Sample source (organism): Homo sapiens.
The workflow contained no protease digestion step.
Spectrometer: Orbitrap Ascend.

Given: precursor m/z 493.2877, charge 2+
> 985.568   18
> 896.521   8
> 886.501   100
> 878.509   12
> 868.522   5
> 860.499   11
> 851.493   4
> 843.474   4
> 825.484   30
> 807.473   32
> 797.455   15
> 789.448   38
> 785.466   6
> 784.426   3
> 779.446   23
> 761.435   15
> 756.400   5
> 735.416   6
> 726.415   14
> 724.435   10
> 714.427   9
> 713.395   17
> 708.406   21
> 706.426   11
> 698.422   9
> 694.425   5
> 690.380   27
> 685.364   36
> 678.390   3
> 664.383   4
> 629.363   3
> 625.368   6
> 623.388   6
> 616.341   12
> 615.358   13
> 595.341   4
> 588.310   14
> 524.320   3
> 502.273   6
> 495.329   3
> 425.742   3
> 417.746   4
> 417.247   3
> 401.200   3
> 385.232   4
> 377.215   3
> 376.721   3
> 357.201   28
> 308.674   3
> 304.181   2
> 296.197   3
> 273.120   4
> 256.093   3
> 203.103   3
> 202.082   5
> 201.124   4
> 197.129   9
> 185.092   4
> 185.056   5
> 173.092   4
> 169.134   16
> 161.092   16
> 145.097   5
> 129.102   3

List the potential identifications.
#1 VPVKAQTTAA - 99%

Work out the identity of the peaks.
145.10 -> int. TA-CO; 161.09 -> y2; 169.13 -> a2; 173.09 -> int. TA; 185.09 -> int. TT-H2O; 197.13 -> b2; 203.10 -> int. TT; 296.20 -> b3; 495.33 -> b5; 524.32 -> int. PVKAQ; 623.39 -> b6; 625.37 -> int. PVKAQT; 690.38 -> y7; 706.43 -> b7-H2O; 724.44 -> b7; 789.45 -> y8; 807.47 -> b8-H2O; 825.48 -> b8; 868.52 -> a9; 878.51 -> b9-H2O; 886.50 -> y9; 896.52 -> b9; 985.57 -> p
Apparently also in the isolation window: NSAVIAQQR/2 at m/z 493.77, with 202.08 -> b2; 273.12 -> b3; 502.27 -> y4; 615.36 -> y5; 714.43 -> y6; 785.47 -> y7